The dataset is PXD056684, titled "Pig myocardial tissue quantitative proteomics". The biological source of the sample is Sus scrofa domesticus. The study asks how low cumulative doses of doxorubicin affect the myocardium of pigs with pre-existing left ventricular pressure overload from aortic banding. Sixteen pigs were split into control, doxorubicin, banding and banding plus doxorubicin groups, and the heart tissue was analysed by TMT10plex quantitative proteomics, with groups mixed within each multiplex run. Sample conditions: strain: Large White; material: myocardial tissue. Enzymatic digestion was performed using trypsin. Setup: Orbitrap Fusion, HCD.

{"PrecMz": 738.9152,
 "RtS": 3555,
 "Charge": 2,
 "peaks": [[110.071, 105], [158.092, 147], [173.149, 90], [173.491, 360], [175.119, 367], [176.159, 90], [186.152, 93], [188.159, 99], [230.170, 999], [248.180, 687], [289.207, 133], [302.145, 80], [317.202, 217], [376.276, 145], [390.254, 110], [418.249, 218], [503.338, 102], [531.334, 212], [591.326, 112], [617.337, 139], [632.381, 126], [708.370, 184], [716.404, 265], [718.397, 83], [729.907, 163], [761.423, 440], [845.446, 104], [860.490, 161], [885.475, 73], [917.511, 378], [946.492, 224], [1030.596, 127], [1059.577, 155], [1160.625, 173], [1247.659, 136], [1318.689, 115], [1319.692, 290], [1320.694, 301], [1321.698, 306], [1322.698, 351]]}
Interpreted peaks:
175.12  y1 +R
617.34  y6
716.40  y7 +V
845.45  y8 +E
946.49  y9 +T
1059.58  y10 +I
1160.63  y11 +T
317.20  b1 +[TMT6plex]-S
418.25  b2 +T
531.33  b3 +I
632.38  b4 +T
761.42  b5 +E
860.49  b6 +V
917.51  b7 +G
1030.60  b8 +L
158.09  y1-NH3
302.15  y3-NH3
289.21  a1
390.25  a2
503.34  a3
729.91  precursor-H2O²⁺
230.17  intact tag
Interpretation: [TMT6plex]-STITEVGLQSGR, 0.99
Modified residues: a TMT 6/10/11-plex tag on the N-terminus
Molecular formula: C59[13C]4H110N17[15N]O22
Monoisotopic mass: 1475.8147 Da
Precursor mass error: +0.8 ppm
Measured neutral mass: 1475.816 Da
Cleavage: one end was not made by the enzyme
Order taken from the database: Q9-G11